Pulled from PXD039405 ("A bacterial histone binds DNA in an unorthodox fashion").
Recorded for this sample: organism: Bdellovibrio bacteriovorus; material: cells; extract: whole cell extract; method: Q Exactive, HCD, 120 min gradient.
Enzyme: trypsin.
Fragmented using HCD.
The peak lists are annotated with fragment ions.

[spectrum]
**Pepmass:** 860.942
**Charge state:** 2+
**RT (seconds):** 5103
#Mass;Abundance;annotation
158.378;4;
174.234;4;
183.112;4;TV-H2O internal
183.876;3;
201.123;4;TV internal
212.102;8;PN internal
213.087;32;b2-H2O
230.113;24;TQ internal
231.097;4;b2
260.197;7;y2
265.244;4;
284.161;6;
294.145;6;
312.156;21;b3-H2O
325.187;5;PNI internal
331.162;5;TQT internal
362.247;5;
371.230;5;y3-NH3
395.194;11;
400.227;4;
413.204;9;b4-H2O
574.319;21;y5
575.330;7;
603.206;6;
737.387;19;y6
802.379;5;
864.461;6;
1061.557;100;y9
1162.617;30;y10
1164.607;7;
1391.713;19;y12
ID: ETVTQTPNIYGEQIK
Match confidence: secure, 99%
Modifications: none; Intensity explained: 80%; Order taken from the database: E1-T2, T4-Q5, P7-I9, G11-Q13, I14-K15